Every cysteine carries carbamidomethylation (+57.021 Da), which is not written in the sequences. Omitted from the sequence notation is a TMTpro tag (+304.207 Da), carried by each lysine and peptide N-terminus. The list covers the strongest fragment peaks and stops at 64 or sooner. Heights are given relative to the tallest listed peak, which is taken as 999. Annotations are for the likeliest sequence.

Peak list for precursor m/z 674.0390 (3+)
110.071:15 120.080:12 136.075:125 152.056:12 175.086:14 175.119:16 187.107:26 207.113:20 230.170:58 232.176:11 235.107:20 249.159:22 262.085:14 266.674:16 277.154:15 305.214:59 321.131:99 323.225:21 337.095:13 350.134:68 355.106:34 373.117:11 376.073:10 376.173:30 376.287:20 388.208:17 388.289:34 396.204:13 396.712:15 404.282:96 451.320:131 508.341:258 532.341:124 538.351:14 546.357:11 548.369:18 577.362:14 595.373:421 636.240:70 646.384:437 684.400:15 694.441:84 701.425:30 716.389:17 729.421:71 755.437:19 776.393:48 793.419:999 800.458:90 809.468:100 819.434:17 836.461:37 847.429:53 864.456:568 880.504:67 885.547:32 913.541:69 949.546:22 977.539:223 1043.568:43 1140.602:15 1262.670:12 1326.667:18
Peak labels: {"451.320": "y(1) +K", "508.341": "y(2) +G", "595.373": "y(3) +S", "694.441": "y(4) +V", "809.468": "y(5) +D", "880.504": "y(6) +A", "1043.568": "y(7) +Y", "404.282": "b(1) +V", "532.341": "b(2) +Q", "646.384": "b(3) +N", "793.419": "b(4) +M[+15.9949]", "864.456": "b(5) +A", "977.539": "b(6) +L", "1140.602": "b(7) +Y", "1326.667": "b(9) +AD", "577.362": "y(3)-H2O", "729.421": "b(4)-CH4SO", "776.393": "b(4)-NH3", "800.458": "b(5)-CH4SO", "847.429": "b(5)-NH3", "913.541": "b(6)-CH4SO", "1262.670": "b(9)-CH4SO", "376.287": "a(1)", "836.461": "a(5)", "949.546": "a(6)", "187.107": "internal VS", "207.113": "internal YA-CO", "235.107": "internal YA", "249.159": "internal LY-CO", "262.085": "internal NM[+15.9949]", "277.154": "internal LY", "350.134": "internal YAD", "136.075": "imm. Y", "305.214": "whole tag"}
Best hit: VQNM[+15.9949]ALYADVSGK
Confidence: 99%
Next best: none close
Modified residues: oxidation on M4
Elemental formula: C76[13C]14H148N18[15N]4O27S
Monoisotopic mass: 2019.0956 Da
Mass error: -0.2 ppm
Explained intensity: 86%
Backbone bonds with an ion: 12 of 12
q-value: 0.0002
Neutral mass: 2019.095 Da
Residues the ladder does not order: none

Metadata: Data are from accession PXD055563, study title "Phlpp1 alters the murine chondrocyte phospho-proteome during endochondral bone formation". The origin of the sample is Mus musculus. Digestion enzyme: trypsin. Instrument = Orbitrap Fusion Lumos.